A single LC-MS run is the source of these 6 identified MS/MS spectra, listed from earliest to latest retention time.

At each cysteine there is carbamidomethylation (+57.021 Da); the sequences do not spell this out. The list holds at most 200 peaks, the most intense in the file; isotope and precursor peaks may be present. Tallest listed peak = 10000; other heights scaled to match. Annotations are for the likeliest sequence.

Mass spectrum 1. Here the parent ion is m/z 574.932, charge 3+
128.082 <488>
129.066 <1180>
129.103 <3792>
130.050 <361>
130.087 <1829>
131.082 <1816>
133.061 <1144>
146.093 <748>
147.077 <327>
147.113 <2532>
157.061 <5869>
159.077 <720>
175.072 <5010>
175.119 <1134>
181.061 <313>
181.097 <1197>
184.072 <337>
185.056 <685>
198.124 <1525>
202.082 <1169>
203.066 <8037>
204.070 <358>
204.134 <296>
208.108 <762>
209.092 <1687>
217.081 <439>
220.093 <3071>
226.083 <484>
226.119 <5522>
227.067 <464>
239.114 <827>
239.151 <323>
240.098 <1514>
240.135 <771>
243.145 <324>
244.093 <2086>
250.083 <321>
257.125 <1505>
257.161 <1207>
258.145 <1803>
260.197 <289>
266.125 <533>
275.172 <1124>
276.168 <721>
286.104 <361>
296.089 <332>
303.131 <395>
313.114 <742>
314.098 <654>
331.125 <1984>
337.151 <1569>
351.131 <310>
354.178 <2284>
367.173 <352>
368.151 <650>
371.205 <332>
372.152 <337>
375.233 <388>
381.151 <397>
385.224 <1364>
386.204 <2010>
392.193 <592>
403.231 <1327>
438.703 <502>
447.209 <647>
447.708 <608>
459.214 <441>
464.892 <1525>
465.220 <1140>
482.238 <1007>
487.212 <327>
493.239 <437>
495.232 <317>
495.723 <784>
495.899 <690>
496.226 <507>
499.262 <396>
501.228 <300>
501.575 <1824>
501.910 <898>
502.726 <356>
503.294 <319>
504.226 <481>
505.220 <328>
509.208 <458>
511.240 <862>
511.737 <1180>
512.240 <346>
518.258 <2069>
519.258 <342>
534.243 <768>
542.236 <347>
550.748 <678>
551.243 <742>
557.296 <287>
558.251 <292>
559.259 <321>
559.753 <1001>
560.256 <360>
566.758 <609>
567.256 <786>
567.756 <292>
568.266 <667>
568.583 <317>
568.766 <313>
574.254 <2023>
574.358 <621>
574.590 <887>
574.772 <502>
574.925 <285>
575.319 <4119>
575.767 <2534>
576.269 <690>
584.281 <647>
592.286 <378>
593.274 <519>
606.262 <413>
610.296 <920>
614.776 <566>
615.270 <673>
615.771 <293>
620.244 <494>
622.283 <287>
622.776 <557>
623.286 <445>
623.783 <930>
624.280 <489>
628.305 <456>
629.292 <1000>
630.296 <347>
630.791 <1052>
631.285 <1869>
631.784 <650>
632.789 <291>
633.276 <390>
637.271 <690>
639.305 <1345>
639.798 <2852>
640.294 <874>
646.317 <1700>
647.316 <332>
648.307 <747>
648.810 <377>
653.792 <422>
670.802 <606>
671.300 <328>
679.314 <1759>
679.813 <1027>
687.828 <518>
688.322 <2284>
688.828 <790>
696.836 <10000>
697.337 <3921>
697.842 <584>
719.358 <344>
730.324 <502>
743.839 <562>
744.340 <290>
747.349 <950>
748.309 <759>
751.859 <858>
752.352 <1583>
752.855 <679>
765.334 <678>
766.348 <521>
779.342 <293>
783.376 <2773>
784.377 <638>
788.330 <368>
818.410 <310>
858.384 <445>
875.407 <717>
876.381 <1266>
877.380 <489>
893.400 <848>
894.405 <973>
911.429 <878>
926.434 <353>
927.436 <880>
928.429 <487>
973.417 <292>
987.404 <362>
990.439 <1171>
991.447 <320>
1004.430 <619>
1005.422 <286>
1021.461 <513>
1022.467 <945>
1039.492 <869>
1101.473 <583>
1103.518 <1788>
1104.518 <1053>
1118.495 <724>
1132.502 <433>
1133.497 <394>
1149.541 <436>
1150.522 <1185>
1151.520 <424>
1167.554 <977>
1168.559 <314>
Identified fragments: y1+ +K (147.113), y2+ +Q (275.172), y3+ +Q (403.231), y4+ +D (518.258), y5+ +Q (646.317), y6+ +H (783.376), y6++ (392.193), y7+ +Q (911.429), y8+ +Q (1039.492), y9+ +Q (1167.554), y9++ (584.281), y10++ +Q (648.307), y11++ +P (696.836), y11+++ (464.892), b2+ +SD (203.066), b3+ +Q (331.125), y1-H2O+ (129.103), y1-NH3+ (130.087), y2-H2O+ (257.161), y2-NH3+ (258.145), y3-NH3+ (386.204), y4-NH3+ (501.228), y5-H2O+ (628.305), y5-NH3+ (629.292), y6-NH3+ (766.348), y7-NH3+ (894.405), y8-NH3+ (1022.467), y8-H2O++ (511.240), y8-NH3++ (511.737), y9-H2O+ (1149.541), y9-NH3+ (1150.522), y10-H2O++ (639.305), y10-NH3++ (639.798), y11-H2O++ (687.828), y11-NH3++ (688.322), y12-H2O++ (751.859), y12-NH3++ (752.352), b2-H2O+ (185.056), b3-H2O+ (313.114), b3-NH3+ (314.098), a2+ (175.072), a3+ (303.131), int(QP-CO) (198.124), int(QP) (226.119), int(DQ) (244.093), int(QQ) (257.125), int(QH) (266.125), int(QPQ) (354.178), int(QDQ) (372.152), int(HQD) (381.151), int(QPQQ) (482.238), int(QHQD) (509.208), int(PQQQQ) (610.296), int(PQQQQH) (747.349), b2+ iso1 (204.070), y8-NH3++ iso1 (512.240), y4+ iso1 (519.258), y5-NH3+ iso1 (630.296), y10-NH3++ iso1 (640.294), y5+ iso1 (647.316), y10++ iso1 (648.810), y11-NH3++ iso1 (688.828), y11++ iso1 (697.337), y11++ iso2 (697.842), y12-NH3++ iso1 (752.855), y6+ iso1 (784.377), y9-NH3+ iso1 (1151.520), y9+ iso1 (1168.559)
Likeliest peptide: SDQPQQQQHQDQQK [near certain]
Mods: none | Formula: C68H107N25O28 | Intensity explained: 51% | Bond coverage: 12 of 13

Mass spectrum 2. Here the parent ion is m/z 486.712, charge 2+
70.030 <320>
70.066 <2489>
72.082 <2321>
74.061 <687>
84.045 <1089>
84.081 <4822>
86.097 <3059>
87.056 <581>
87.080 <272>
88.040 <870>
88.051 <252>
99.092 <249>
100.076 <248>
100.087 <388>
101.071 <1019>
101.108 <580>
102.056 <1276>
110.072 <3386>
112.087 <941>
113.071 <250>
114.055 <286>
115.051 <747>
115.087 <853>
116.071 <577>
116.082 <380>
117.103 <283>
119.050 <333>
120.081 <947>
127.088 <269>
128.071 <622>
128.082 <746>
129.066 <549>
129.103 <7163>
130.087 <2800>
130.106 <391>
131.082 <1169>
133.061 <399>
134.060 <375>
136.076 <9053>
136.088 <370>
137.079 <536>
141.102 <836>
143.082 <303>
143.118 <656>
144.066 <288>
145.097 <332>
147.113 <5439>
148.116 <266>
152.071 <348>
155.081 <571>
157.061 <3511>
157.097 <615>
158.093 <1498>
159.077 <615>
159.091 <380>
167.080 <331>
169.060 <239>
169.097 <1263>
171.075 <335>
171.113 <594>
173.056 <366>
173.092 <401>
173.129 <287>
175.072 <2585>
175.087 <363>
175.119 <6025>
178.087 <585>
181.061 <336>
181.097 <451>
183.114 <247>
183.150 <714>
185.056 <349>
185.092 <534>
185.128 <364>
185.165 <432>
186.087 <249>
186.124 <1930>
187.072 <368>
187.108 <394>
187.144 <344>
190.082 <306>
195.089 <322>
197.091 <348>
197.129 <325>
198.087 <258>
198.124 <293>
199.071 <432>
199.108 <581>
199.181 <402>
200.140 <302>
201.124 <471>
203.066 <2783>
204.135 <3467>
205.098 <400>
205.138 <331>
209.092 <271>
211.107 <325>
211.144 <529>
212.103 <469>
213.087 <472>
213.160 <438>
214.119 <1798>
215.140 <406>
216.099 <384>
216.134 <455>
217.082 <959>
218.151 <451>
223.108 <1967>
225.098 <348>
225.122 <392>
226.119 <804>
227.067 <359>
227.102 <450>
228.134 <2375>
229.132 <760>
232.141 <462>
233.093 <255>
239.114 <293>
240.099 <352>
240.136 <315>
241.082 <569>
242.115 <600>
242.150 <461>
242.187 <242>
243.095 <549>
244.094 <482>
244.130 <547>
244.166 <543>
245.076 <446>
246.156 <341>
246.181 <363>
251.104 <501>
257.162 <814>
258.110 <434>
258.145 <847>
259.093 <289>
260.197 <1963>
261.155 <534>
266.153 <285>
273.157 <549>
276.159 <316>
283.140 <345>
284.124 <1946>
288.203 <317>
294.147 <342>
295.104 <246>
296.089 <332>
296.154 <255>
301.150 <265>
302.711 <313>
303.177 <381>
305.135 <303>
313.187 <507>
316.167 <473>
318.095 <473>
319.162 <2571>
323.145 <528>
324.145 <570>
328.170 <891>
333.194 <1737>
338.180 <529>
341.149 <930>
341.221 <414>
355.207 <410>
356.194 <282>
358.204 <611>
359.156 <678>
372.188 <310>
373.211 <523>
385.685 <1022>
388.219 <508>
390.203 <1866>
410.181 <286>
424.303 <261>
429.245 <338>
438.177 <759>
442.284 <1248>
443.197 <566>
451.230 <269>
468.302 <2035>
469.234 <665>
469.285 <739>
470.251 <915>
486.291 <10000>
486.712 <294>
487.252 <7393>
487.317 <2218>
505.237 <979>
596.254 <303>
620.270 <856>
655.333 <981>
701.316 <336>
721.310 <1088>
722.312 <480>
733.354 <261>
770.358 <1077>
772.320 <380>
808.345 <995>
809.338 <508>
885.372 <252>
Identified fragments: y1+ +K (147.113), y2+ +W (333.194), y3+ +H (470.251), y5+ +GQ (655.333), y5++ (328.170), y6+ +D (770.358), y6++ (385.685), y7++ +D (443.197), b2+ +SD (203.066), b3+ +D (318.095), y1-H2O+ (129.103), y1-NH3+ (130.087), y2-NH3+ (316.167), b2-H2O+ (185.056), a2+ (175.072), p++ (486.712), Q-NH3 immonium (84.045), K-NH3 immonium (84.081), D immonium (88.040), Q immonium (101.071), K immonium (101.108), H immonium (110.072), W immonium (159.091), y1-H2O+ iso1 (130.106), y1+ iso1 (148.116)
Likeliest peptide: SDDGQHWK [near certain]
Mods: none | Formula: C41H57N13O15 | Intensity explained: 23% | Bond coverage: 6 of 7

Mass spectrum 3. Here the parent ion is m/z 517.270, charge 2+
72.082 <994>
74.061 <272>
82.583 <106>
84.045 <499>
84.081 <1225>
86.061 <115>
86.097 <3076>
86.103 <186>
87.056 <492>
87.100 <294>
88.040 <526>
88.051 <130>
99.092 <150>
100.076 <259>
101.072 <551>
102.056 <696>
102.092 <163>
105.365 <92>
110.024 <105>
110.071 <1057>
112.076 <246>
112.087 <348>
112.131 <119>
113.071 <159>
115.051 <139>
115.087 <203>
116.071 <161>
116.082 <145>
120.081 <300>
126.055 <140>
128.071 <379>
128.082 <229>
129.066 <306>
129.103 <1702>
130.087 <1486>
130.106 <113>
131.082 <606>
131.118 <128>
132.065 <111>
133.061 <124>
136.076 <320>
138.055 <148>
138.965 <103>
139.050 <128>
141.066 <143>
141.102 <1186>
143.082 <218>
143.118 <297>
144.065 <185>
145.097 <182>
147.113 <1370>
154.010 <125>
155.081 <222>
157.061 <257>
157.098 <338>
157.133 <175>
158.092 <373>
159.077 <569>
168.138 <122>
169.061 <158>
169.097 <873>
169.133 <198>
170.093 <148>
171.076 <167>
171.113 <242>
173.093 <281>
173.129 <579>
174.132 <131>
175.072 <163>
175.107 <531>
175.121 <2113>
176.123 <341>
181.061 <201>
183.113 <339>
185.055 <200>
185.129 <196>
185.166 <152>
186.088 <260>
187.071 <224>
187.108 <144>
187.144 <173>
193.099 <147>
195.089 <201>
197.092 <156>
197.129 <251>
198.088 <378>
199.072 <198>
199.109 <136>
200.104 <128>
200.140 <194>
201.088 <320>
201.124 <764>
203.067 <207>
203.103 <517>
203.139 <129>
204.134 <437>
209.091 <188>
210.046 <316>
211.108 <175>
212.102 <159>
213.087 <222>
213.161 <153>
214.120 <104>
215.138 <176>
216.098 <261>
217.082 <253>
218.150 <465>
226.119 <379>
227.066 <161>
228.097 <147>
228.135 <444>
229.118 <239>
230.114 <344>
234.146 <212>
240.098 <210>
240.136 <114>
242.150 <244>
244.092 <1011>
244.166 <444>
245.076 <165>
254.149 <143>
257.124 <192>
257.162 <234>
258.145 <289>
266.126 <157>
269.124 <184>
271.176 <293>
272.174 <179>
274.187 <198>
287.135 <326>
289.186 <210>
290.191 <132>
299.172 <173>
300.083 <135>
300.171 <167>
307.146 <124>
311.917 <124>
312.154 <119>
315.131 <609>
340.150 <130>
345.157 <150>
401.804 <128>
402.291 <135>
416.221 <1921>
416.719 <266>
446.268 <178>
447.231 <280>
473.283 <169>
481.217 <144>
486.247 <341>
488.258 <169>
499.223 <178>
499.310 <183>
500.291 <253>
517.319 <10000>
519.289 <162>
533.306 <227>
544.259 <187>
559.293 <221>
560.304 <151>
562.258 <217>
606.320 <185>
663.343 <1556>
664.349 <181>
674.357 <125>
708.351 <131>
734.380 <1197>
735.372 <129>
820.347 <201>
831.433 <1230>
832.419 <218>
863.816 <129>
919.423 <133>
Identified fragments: y1+ +R (175.121), y5+ (519.289), y6+ +S (606.320), y7+ +G (663.343), y8+ +A (734.380), y9+ +P (831.433), y9++ (416.221), b2+ +TT (203.103), y1-NH3+ (158.092), a1+ (74.061), a2+ (175.107), int(AGS-H2O) (198.088), int(AGS) (216.098), int(PAG) (226.119), int(SIG-H2O) (240.136), int(SIG) (258.145), L/I immonium (86.097), R-NH3 immonium (112.087), L/I immonium iso1 (87.100), y1+ iso1 (176.123), y9++ iso1 (416.719), y7+ iso1 (664.349)
Likeliest peptide: TTPAGSSIGSR [near certain]
Mods: none | Formula: C41H72N14O17 | Intensity explained: 23% | Bond coverage: 6 of 10

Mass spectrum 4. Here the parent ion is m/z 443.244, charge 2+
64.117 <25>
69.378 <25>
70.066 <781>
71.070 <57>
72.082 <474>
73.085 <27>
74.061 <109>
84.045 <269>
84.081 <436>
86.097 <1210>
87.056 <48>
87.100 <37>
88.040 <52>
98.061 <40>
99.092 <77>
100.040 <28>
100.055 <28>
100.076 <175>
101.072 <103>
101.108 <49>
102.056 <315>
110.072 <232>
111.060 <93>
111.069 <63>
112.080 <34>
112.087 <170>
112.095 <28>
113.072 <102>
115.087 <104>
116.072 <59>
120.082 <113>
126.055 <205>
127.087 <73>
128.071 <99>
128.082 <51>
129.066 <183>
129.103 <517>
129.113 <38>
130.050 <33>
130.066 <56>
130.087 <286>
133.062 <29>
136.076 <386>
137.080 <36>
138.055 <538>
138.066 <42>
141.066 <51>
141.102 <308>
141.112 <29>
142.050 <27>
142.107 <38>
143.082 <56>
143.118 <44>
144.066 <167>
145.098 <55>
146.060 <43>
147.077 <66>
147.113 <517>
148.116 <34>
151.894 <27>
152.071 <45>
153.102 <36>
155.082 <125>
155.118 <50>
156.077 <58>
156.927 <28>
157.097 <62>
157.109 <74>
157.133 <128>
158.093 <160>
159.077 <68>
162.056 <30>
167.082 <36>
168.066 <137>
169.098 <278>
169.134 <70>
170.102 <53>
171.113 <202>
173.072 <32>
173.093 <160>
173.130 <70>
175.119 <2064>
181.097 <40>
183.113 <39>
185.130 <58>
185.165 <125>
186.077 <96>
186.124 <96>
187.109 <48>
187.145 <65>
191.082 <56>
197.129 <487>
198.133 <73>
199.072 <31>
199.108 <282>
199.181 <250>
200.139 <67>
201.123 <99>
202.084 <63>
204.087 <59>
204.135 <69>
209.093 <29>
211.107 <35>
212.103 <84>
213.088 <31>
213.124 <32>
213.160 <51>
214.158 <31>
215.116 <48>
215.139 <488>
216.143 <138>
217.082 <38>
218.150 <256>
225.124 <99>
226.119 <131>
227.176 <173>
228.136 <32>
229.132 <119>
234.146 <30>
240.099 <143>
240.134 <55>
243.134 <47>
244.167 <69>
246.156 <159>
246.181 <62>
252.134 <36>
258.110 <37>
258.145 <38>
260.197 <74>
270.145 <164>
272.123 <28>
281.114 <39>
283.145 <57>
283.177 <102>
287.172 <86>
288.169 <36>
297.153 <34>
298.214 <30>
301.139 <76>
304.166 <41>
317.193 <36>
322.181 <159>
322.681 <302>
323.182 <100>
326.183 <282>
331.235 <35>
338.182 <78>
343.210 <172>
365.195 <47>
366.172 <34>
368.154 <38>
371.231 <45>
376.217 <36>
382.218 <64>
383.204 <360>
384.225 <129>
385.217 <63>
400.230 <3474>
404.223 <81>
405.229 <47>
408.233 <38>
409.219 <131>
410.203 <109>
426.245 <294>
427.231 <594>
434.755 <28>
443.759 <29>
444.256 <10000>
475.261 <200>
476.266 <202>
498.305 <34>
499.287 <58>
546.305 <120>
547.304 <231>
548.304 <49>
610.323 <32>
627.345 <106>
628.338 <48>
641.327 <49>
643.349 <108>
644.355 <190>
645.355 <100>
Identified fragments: y1+ +R (175.119), y2+ +A (246.156), y3+ +A (317.193), y4+ +S (404.223), y5+ +A (475.261), y6+ +A (546.305), y7+ +P (643.349), y7++ (322.181), b2+ +EL (243.134), y1-H2O+ (157.109), y1-NH3+ (158.093), y2-NH3+ (229.132), b2-H2O+ (225.124), a1+ (102.056), a2+ (215.139), int(PAA) (240.134), P immonium (70.066), E-H2O immonium (84.045), L/I immonium (86.097), R-NH3 immonium (112.087), R immonium (129.113), P immonium iso1 (71.070), L/I immonium iso1 (87.100), a2+ iso1 (216.143), y4+ iso1 (405.229)
Likeliest peptide: ELPAASAAR [near certain]
Mods: none | Formula: C37H64N12O13 | Intensity explained: 19% | Bond coverage: 7 of 8

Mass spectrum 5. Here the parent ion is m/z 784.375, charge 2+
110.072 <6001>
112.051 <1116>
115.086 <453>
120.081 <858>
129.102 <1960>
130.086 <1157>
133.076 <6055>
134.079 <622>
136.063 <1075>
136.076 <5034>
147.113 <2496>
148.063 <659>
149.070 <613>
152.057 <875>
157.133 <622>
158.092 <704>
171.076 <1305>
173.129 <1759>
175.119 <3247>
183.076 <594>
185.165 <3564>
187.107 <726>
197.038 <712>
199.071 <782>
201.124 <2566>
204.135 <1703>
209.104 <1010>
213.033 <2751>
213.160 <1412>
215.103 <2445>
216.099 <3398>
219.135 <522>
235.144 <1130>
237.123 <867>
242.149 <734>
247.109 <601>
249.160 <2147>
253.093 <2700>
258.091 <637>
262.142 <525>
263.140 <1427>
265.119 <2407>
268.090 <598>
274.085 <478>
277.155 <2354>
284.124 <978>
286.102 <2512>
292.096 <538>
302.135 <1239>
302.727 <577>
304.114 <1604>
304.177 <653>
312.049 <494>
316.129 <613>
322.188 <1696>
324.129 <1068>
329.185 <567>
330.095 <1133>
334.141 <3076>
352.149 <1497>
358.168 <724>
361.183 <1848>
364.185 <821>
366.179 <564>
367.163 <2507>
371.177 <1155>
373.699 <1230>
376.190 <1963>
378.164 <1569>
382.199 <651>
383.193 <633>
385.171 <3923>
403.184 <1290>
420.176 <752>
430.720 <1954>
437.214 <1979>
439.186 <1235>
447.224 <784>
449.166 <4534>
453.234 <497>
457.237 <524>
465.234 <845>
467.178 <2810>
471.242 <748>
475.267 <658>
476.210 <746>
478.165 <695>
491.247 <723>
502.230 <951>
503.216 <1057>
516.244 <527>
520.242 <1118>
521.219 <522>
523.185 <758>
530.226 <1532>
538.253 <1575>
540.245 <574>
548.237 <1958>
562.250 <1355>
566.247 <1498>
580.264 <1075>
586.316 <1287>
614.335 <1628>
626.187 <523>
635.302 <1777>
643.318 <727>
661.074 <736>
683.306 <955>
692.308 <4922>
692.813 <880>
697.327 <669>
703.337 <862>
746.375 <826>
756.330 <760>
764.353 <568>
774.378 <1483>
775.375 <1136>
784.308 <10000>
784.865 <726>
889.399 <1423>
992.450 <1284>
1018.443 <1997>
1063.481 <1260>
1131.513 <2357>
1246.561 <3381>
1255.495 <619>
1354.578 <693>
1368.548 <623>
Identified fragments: y1+ +R (175.119), y3+ +AD (361.183), y4+ +D (476.210), y6+ +QV (703.337), y7+ +A (774.378), y8+ +D (889.399), y9+ +E (1018.443), y11+ +DL (1246.561), y12++ +H (692.308), b3+ +LAH (322.188), b4+ +D (437.214), y1-NH3+ (158.092), y12-H2O++ (683.306), b3-H2O+ (304.177), b10-NH3++ (538.253), a2+ (157.133), int(AHD) (324.129), int(HDL) (366.179), H immonium (110.072), y12++ iso1 (692.813), y7+ iso1 (775.375)
Likeliest peptide: LAHDLEDAQVDADR [near certain]
Mods: none | Formula: C64H102N20O26 | Intensity explained: 20% | Bond coverage: 10 of 13

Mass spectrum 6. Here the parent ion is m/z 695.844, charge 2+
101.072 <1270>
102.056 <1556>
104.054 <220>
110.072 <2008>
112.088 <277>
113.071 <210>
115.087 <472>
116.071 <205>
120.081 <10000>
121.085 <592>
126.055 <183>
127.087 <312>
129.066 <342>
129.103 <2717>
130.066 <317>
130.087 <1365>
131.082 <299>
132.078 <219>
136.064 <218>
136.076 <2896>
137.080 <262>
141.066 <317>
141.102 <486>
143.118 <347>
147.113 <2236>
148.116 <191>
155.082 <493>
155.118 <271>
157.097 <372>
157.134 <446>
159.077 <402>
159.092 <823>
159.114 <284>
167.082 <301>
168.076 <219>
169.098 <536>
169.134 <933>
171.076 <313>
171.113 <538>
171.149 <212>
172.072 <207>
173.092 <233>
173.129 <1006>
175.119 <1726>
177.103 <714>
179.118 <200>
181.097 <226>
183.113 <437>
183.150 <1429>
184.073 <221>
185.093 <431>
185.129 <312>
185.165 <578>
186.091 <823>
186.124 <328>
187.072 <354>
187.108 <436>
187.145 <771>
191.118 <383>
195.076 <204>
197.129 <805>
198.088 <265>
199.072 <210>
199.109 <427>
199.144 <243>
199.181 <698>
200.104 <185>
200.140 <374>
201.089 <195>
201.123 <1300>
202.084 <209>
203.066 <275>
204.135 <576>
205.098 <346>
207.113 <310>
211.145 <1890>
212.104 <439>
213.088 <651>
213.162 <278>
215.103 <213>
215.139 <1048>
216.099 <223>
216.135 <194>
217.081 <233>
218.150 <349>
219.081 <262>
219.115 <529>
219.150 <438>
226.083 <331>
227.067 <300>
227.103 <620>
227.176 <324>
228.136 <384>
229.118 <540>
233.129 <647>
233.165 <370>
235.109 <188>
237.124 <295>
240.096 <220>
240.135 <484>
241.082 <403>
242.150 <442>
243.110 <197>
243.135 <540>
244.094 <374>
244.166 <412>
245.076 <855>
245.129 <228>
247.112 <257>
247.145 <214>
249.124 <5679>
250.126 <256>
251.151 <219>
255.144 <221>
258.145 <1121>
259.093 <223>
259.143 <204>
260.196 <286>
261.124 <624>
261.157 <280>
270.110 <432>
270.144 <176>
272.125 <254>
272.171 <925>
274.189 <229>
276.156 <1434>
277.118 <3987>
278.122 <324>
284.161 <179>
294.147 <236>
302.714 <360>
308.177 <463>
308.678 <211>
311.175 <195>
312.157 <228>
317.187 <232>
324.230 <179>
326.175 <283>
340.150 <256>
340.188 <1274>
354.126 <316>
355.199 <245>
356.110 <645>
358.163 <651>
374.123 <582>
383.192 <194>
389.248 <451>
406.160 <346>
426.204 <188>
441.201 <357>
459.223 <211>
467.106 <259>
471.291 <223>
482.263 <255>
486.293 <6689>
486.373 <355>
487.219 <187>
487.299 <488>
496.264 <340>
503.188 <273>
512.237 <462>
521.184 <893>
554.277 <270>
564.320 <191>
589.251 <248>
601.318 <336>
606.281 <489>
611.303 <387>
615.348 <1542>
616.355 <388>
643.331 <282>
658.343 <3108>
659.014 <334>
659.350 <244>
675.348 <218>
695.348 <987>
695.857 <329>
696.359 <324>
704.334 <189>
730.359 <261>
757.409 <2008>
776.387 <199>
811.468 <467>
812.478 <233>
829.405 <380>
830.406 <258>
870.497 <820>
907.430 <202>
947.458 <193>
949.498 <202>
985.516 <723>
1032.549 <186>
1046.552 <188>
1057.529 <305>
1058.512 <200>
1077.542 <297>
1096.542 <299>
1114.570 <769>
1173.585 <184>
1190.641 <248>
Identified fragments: y1+ +K (147.113), y2+ +E (276.156), y4+ +PL (486.293), y5+ +D (601.318), y6+ +G (658.343), y7+ +V (757.409), y8+ +L (870.497), y9+ +D (985.516), y10+ +E (1114.570), b2+ +FE (277.118), b3+ +E (406.160), b4+ +D (521.184), y1-H2O+ (129.103), y1-NH3+ (130.087), y2-H2O+ (258.145), y10-H2O+ (1096.542), a2+ (249.124), int(VG) (157.097), int(PL-CO) (183.150), int(DP-CO) (185.093), int(LV-CO) (185.165), int(DL-CO) (201.123), int(PL) (211.145), int(DP) (213.088), int(LV) (213.162), int(LE-CO) (215.139), int(ED-CO) (217.081), int(ED-H2O) (227.067), int(DL) (229.118), int(EE-H2O) (241.082), int(LE) (243.135), int(ED) (245.076), int(EE) (259.093), int(GDP) (270.110), int(VGD) (272.125), int(EDL-H2O) (340.150), int(PLE) (340.188), int(EED-H2O) (356.110), int(EDL) (358.163), int(EED) (374.123), int(GDPL) (383.192), E immonium (102.056), F immonium (120.081), F immonium iso1 (121.085), y1+ iso1 (148.116), a2+ iso1 (250.126), b2+ iso1 (278.122), y4+ iso1 (487.299), y6+ iso1 (659.350)
Likeliest peptide: FEEDLVGDPLEK [near certain]
Mods: none | Formula: C62H95N13O23 | Intensity explained: 52% | Bond coverage: 9 of 11

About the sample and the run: Species listed for the study: Caenorhabditis elegans and Homo sapiens. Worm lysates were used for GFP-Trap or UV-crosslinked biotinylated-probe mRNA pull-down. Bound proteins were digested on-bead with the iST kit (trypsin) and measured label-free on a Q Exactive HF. Peptides were produced with trypsin as the protease. Instrument: Q Exactive HF, HCD.